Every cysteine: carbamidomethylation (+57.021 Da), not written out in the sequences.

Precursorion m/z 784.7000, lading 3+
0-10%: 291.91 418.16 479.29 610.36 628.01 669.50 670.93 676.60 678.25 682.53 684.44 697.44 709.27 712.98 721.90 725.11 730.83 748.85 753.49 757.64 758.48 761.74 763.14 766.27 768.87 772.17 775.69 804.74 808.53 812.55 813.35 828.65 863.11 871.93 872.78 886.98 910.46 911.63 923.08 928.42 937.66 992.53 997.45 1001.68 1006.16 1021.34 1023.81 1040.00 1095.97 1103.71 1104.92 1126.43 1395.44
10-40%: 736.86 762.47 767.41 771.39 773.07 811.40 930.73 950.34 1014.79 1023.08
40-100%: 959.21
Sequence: GSYQGSFEELKESVNSMGAGFK
Confidence: confident, 99%
Also possible: none
Elemental formula: C102H154N26O36S; Calculated mass: 2351.0740 Da; Precursor mass error: +1.8 ppm; Explained intensity: 68%; Bonds covered: 17 of 21; Precursor neutral mass: 2351.078 Da; Residues the ladder does not order: G1-S2, F7-E8, G18-A19, G20-F21
Fragment annotation:
ion	m/z
y18 2+	959.21
y8	811.40
y19 2+	1023.08
y20 3+	736.86
y17 2+	930.73
y18-H2O 2+ or y18-NH3 2+	950.34
b14 2+	771.39
y19-NH3 2+	1014.79
b14-H2O 2+	762.47
y20-H2O 3+	730.83
y10	997.45
y16 2+	886.98
y13 2+	684.44
y8 iso1	812.55
y9	910.46
y12 2+	628.01
y14 2+	748.85
b21 2+	1103.71
y11	1126.43
y5	479.29
b13 2+	721.90
y7	697.44
b17 2+	937.66
b16 2+	871.93
y6	610.36
y9 iso1	911.63
b4-H2O	418.16
b19 2+	1001.68
b7-H2O	709.27

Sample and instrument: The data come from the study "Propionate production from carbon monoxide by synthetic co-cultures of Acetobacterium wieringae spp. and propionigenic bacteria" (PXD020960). The study covers Acetobacterium wieringae and Anaerotignum neopropionicum DSM 3847. Sample conditions: strain: Acetobacterium wieringae strain JM + Anaerotignum neopropionicum DSM 3847; material: cell pellet; treatment: carbon monoxide with 20 mM acetate; medium: basal medium with 1 mM formate, 0.1 g/L yeast extract, 20 mM acetate, CO/N2/CO2 (50:30:20) headspace; time: day 4; extract: SDS lysate, in-gel trypsin digest; fraction: gel slice 1. Enzyme: trypsin. Fragmentation: CID; instrument: LTQ Orbitrap. MS2 resolution: low (0.5 m/z tolerance).